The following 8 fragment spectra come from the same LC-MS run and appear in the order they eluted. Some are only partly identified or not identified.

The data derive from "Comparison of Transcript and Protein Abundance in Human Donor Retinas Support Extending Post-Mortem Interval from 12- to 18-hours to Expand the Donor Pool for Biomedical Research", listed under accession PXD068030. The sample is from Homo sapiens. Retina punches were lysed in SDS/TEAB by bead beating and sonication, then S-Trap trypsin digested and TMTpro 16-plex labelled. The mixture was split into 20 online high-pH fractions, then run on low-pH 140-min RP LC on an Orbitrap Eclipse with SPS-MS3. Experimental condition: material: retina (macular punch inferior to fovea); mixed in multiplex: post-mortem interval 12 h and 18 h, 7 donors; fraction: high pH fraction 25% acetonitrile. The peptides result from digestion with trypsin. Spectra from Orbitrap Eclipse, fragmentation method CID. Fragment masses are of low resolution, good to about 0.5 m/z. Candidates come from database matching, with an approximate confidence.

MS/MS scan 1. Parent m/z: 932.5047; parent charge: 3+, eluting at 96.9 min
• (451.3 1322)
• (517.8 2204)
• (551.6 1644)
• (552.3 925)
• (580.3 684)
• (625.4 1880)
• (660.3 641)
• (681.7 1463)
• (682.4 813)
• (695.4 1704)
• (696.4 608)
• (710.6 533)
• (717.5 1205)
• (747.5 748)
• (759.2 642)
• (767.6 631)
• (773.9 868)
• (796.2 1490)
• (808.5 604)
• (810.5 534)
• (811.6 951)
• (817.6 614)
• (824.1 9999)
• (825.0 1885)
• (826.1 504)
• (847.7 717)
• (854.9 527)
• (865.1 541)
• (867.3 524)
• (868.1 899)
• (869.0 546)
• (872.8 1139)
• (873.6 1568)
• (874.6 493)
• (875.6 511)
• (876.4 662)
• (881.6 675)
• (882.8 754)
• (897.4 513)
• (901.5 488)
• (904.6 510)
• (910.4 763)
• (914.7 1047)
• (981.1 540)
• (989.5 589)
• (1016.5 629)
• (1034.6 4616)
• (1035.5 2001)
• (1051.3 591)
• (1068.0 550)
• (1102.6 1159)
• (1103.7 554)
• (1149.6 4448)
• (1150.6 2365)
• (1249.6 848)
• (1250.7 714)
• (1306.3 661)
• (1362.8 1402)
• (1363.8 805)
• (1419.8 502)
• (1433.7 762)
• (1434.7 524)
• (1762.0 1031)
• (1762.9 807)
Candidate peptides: {"(tmtpro)-N(deam)LDVGANIFIGNLDPEIDEK(tmtpro)": 0.80, "(tmtpro)-NLDVGAN(deam)IFIGNLDPEIDEK(tmtpro)": 0.15}
The peaks do not settle the modification site.
Protein match: Splicing factor 3B subunit 4 (SF3B4, Q15427)
Residues: 95-114
Interpreted peaks (top candidate): y_1 (451.3) | y_6++ (517.8) | y_2 (580.3) | b_9++ (625.4) | b_10++ (681.7) | y_3 (695.4) | y_3 iso1 (696.4) | b_11++ (710.6) | y_10++ (717.5) | b_4 (747.5) | b_12++ (767.6) | y_11++ (773.9) | y_4 (808.5) | b_13++ (824.1) | y_12++ (847.7) | b_14-H2O++ (872.8) | b_6 (875.6) | b_14++ (881.6) | b_7 (989.5) | y_6 (1034.6) | y_6 iso1 (1035.5) | b_17++ (1051.3) | b_8 (1102.6) | b_8 iso1 (1103.7) | y_7 (1149.6) | y_7 iso1 (1150.6) | b_9 (1249.6) | b_9 iso1 (1250.7) | b_10 (1362.8) | b_10 iso1 (1363.8) | b_11 (1419.8) | y_10 (1433.7) | y_10 iso1 (1434.7) | b_14 (1762.0) | b_14 iso1 (1762.9)

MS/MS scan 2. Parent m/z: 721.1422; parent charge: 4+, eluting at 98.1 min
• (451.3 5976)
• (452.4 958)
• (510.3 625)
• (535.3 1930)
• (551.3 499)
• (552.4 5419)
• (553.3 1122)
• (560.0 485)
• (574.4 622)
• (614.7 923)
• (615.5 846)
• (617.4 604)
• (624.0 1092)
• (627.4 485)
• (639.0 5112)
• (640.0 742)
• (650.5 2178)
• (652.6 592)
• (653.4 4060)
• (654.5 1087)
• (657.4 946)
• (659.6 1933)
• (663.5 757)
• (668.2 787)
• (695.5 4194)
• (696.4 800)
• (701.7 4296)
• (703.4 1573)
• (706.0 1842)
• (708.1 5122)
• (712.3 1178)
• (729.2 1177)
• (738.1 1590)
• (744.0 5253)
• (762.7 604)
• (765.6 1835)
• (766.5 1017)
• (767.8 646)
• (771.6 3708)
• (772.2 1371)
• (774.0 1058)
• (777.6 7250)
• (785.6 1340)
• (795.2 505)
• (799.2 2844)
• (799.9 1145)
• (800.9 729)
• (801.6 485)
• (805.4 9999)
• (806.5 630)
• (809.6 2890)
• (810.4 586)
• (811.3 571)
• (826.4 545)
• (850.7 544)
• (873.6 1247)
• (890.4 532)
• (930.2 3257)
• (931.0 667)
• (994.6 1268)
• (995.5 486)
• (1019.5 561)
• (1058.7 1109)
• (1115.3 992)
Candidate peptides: {"(tmtpro)-MVPEEEQELR(cit)AQLEQLTTK(tmtpro)": 0.85}
Mods: a TMTpro tag on the N-terminus, citrullination on R10 and a TMTpro tag on K19
Elemental formula: C112[13C]14H211N27[15N]4O42S
Calculated mass: 2880.5400 Da
Matched intensity: 41%
Bond coverage: 15 of 18
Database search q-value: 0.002
Protein match: Retinaldehyde-binding protein 1 (RLBP1, P12271)
Residues: 10-28
Interpreted peaks: y_1 (451.3) | y_1 iso1 (452.4) | b_2 (535.3) | y_2 (552.4) | y_2 iso1 (553.3) | b_8++ (639.0) | y_3 (653.4) | y_3 iso1 (654.5) | b_9++ (695.5) | y_15+++ (708.1) | b_10++ (774.0) | b_11++ (809.6) | b_12++ (873.6) | b_5 (890.4) | b_13++ (930.2) | b_14++ (994.6) | b_6 (1019.5) | b_15++ (1058.7) | b_16++ (1115.3)

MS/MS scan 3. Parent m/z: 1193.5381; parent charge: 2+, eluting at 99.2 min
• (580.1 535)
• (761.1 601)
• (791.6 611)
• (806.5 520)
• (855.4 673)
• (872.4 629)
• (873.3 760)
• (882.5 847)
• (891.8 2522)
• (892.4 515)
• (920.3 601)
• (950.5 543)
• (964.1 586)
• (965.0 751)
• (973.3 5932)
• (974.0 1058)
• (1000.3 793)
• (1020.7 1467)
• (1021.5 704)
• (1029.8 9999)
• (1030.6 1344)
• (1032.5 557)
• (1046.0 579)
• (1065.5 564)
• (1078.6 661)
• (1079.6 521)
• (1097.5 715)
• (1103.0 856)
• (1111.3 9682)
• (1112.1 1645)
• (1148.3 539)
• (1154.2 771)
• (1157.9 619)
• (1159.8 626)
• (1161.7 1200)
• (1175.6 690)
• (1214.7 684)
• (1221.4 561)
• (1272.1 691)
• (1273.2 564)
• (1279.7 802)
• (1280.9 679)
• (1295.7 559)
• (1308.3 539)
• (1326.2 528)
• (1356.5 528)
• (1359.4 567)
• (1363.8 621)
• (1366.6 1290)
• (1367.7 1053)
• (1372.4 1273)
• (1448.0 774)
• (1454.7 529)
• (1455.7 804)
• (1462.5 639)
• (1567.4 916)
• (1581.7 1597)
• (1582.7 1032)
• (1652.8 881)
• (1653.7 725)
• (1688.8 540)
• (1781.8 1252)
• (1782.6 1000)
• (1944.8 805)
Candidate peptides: {"(tmtpro)-FQYEC(cam)GNYSGAAEYLYF": 0.90}
Mods: a TMTpro tag on the N-terminus and carbamidomethylation on C5
Elemental formula: C105[13C]7H149N21[15N]2O33S
Calculated mass: 2385.0584 Da
Matched intensity: 16%
Bond coverage: 7 of 16
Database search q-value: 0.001
Protein match: Eukaryotic translation initiation factor 3 subunit E (EIF3E, P60228)
Residues: 137-153
Interpreted peaks: b_4-NH3 (855.4) | b_4 (872.4) | b_5 (1032.5) | a_7 (1175.6) | b_8 (1366.6) | b_8 iso1 (1367.7) | b_11 (1581.7) | b_11 iso1 (1582.7) | b_12 (1652.8) | b_12 iso1 (1653.7) | b_13 (1781.8) | b_13 iso1 (1782.6) | b_14 (1944.8)

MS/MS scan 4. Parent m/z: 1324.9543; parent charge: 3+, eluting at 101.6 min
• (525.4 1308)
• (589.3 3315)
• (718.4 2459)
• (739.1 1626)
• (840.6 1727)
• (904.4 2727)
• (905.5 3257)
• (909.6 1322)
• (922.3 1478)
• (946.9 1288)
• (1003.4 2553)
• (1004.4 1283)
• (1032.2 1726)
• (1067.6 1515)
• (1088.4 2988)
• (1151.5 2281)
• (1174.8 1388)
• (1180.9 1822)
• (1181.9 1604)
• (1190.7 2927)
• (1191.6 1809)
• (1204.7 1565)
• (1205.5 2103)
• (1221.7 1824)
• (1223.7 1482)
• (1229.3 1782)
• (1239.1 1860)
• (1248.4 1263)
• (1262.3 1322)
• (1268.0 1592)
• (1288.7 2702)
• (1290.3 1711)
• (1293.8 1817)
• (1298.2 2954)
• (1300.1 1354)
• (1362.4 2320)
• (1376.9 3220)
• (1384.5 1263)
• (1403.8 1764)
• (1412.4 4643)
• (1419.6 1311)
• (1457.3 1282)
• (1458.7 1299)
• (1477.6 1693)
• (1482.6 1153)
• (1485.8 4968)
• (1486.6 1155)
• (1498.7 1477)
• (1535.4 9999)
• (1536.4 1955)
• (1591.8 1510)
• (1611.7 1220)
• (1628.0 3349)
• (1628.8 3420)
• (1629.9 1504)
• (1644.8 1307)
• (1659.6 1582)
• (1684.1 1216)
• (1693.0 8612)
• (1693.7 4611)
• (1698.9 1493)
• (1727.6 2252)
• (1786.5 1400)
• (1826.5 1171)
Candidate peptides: {"(tmtpro)-HAQGGTWYGVDINN(deam)EDIADNFEAFVWEPAM(ox)VR": 0.40, "(tmtpro)-HAQGGTWYGVDIN(deam)NEDIADNFEAFVWEPAM(ox)VR": 0.25, "(tmtpro)-HAQ(deam)GGTWYGVDINNEDIADNFEAFVWEPAM(ox)VR": 0.10}
The peaks do not settle the modification site.
Interpreted peaks (top candidate): y_5 (589.3) | y_6 (718.4) | b_11++ (739.1) | y_7 (904.4) | y_16-H2O++ (946.9) | y_8 (1003.4) | y_8 iso1 (1004.4) | b_16++ (1032.2) | b_17++ (1088.4) | b_8 (1205.5) | y_10 (1221.7) | b_22++ (1376.9) | y_24++ (1384.5) | b_23++ (1412.4) | b_11-H2O (1458.7) | b_24++ (1485.8) | b_25++ (1535.4) | y_13 (1611.7) | b_26++ (1628.0) | b_27++ (1693.0)

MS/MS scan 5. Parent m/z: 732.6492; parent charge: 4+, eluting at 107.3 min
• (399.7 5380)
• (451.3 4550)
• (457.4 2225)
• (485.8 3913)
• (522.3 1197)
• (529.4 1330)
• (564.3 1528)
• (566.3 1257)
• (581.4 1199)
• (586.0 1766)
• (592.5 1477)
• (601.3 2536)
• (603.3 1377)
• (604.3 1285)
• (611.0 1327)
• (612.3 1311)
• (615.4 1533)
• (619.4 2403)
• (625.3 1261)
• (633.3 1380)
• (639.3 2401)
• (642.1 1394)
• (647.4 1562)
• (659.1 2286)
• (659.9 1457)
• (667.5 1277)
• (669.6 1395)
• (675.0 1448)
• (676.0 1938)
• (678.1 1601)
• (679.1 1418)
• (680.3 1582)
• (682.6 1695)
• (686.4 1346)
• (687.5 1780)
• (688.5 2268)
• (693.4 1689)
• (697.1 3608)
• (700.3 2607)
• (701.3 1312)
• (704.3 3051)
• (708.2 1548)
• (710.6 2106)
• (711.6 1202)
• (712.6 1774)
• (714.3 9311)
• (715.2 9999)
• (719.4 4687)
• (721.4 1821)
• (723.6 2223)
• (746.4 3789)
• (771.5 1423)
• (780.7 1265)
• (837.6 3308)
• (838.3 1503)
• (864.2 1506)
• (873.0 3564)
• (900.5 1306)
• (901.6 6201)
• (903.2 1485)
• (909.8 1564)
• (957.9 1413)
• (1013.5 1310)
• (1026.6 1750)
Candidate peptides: {"VTSEVALAEILGADLQM(ox)LSGDPHLK(tmtpro)": 0.99}
Mods: oxidation on M17 and a TMTpro tag on K25
Elemental formula: C122[13C]7H216N30[15N]2O42S
Calculated mass: 2926.5646 Da
Matched intensity: 25%
Bond coverage: 11 of 24
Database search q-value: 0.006
Protein match: Retinol-binding protein 3 (RBP3, P10745)
Residues: 975-999
Interpreted peaks: y_4++ (399.7) | y_1 (451.3) | y_6++ (485.8) | y_2 (564.3) | b_12++ (592.5) | b_7 (700.3) | b_8 (771.5) | y_12++ (837.6) | y_13++ (873.0) | b_9 (900.5) | y_14++ (901.6) | b_10 (1013.5)

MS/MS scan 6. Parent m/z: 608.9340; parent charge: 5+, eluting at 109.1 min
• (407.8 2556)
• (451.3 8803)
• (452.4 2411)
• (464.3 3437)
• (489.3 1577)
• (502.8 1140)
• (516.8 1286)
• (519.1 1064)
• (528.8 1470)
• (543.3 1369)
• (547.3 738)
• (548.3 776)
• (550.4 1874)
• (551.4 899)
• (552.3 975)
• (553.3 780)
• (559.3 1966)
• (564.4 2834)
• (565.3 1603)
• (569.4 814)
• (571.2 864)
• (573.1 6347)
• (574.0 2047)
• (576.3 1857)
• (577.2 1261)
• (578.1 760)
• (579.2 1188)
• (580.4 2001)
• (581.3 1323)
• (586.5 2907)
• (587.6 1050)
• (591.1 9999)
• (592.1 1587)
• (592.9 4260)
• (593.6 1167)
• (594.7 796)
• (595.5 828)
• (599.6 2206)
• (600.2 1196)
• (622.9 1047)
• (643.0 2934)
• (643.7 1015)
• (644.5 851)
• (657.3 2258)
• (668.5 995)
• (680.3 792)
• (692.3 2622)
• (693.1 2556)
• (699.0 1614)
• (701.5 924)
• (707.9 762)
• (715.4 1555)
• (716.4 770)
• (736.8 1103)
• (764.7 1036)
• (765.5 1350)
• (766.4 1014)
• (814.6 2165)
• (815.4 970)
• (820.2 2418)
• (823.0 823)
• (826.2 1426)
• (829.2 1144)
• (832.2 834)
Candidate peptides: {"(tmtpro)-LAPEVLEDLVQNTEFSEQELK(tmtpro) as its M+1 isotope": 0.98}
Mods: a TMTpro tag on the N-terminus and a TMTpro tag on K21
Elemental formula: C123[13C]14H221N27[15N]4O45
Calculated mass: 3038.6309 Da
Matched intensity: 30%
Bond coverage: 10 of 20
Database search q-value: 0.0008
Protein match: Hippocalcin-like protein 4 (HPCAL4, Q9UM19)
Residues: 8-28
Interpreted peaks: y_1 (451.3) | y_1 iso1 (452.4) | b_6++ (464.3) | b_2 (489.3) | y_2-NH3 (547.3) | y_2 (564.4) | b_3 (586.5) | b_3 iso1 (587.6) | y_7++ (592.9) | y_9++ (707.9) | b_4 (715.4) | b_4 iso1 (716.4) | b_5 (814.6) | b_5 iso1 (815.4) | y_11++ (829.2)

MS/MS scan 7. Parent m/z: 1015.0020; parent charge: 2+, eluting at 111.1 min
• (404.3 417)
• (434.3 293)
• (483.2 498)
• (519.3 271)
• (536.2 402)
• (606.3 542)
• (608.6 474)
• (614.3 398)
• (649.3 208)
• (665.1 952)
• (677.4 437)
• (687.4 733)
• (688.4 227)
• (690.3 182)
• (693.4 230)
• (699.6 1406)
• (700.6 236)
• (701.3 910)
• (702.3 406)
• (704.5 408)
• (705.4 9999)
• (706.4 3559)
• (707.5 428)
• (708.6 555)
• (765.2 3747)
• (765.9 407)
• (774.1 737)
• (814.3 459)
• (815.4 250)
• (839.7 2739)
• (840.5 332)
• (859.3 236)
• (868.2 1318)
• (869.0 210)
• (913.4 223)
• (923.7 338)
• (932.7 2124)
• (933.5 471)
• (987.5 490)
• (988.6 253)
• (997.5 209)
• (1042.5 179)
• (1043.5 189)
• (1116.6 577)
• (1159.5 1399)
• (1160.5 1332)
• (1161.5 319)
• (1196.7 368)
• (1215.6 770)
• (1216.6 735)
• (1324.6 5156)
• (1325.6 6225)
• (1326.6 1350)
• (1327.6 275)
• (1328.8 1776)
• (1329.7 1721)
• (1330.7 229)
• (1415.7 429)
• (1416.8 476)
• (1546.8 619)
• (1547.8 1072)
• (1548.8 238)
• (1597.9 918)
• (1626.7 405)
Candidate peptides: {"(tmtpro)-VDSVPGQEVLSMMGEF": 0.99}
Mods: a TMTpro tag on the N-terminus
Elemental formula: C82[13C]7H142N18[15N]2O29S2
Calculated mass: 2027.9869 Da
Matched intensity: 50%
Bond coverage: 11 of 15
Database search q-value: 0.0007
Protein match: Retinol-binding protein 3 (RBP3, P10745)
Residues: 135-150
Interpreted peaks: b_1 (404.3) | y_4 (483.2) | b_2 (519.3) | b_3 (606.3) | y_5 (614.3) | a_4 (677.4) | b_4-H2O (687.4) | y_6 (701.3) | y_6 iso1 (702.3) | b_4 (705.4) | b_4 iso1 (706.4) | y_7 (814.3) | y_7 iso1 (815.4) | b_6 (859.3) | y_8 (913.4) | b_7 (987.5) | b_7 iso1 (988.6) | y_9 (1042.5) | b_8 (1116.6) | b_9 (1215.6) | b_9 iso1 (1216.6) | y_12 (1324.6) | b_10 (1328.8) | b_10 iso1 (1329.7) | b_11 (1415.7) | b_11 iso1 (1416.8) | b_12 (1546.8)

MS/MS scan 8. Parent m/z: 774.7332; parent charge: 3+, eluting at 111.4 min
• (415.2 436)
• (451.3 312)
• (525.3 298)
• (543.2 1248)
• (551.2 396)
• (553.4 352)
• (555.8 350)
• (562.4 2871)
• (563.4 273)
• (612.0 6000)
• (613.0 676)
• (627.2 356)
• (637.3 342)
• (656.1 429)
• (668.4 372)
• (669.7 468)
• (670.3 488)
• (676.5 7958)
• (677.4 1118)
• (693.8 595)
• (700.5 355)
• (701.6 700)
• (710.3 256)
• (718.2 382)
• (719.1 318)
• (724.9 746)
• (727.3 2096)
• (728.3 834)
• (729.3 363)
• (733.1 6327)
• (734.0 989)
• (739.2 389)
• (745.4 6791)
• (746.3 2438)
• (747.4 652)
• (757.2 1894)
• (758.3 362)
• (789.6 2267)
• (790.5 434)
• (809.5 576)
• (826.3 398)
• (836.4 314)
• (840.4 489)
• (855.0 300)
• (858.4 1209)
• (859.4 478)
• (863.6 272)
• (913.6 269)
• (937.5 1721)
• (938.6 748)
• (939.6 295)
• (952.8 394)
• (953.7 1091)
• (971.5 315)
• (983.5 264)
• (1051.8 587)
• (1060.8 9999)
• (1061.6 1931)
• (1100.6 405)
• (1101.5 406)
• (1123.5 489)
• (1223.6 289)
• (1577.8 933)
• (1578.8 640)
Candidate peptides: {"(tmtpro)-EEFVQWVELLPDTQTPS": 0.99}
Mods: a TMTpro tag on the N-terminus
Elemental formula: C100[13C]7H161N21[15N]2O34
Calculated mass: 2321.1752 Da
Matched intensity: 71%
Bond coverage: 9 of 16
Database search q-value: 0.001
Protein match: Cytoplasmic dynein 1 heavy chain 1 (DYNC1H1, Q14204)
Residues: 4303-4319
Interpreted peaks: y_4-NH3 (415.2) | b_6++ (562.4) | b_7++ (612.0) | b_8++ (676.5) | b_3 (710.3) | y_7-H2O (727.3) | y_7-H2O iso1 (728.3) | b_9++ (733.1) | y_7 (745.4) | y_7 iso1 (746.3) | b_10++ (789.6) | b_4 (809.5) | y_8-H2O (840.4) | y_8 (858.4) | y_8 iso1 (859.4) | b_5 (937.5) | b_5 iso1 (938.6) | y_9 (971.5) | b_15++ (1060.8) | y_10 (1100.6) | b_6 (1123.5) | b_10 (1577.8) | b_10 iso1 (1578.8)